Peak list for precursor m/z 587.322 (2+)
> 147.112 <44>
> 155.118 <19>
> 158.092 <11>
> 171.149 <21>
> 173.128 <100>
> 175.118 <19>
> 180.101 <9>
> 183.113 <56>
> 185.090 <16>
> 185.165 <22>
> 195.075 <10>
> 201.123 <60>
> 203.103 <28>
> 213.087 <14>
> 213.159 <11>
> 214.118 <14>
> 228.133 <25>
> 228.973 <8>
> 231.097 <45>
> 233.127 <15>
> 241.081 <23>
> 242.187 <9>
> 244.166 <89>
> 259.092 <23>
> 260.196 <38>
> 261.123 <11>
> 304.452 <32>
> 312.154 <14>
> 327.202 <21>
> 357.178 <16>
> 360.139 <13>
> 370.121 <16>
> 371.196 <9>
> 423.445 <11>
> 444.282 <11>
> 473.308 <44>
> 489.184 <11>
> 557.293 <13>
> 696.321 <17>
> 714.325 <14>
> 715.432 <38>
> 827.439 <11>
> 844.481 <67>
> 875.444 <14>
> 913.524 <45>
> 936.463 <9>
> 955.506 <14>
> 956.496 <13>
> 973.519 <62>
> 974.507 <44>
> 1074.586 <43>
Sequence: VTEEEINVLK 0.99
Elemental formula: C51H88N12O19; Calculated mass: 1172.6289 Da; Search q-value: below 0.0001
Annotated peaks: y1 147.112 | a2 173.128 | b2-H2O 183.113 | internal VL-CO 185.165 | b2 201.123 | internal TE-CO 203.103 | internal TE-H2O 213.087 | internal VL 213.159 | internal NV 214.118 | internal IN 228.133 | internal TE 231.097 | internal EE-H2O 241.081 | y2-H2O 242.187 | internal EE 259.092 | y2 260.196 | b3-H2O 312.154 | internal INV 327.202 | internal EIN 357.178 | internal TEE 360.139 | y4 473.308 | internal TEEE 489.184 | y6 715.432 | y7-NH3 827.439 | y7 844.481 | y8-H2O 955.506 | y8-NH3 956.496 | y8 973.519

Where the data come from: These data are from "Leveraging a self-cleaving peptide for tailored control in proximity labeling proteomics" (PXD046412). Sample organism: Homo sapiens. Recorded for this sample: material: cells; extract: streptavidin pull-down of biotinylated proteins. The peptides result from digestion with trypsin. Instrument = Q Exactive HF. The software merged each recognised isotope cluster into one peak at charge 1.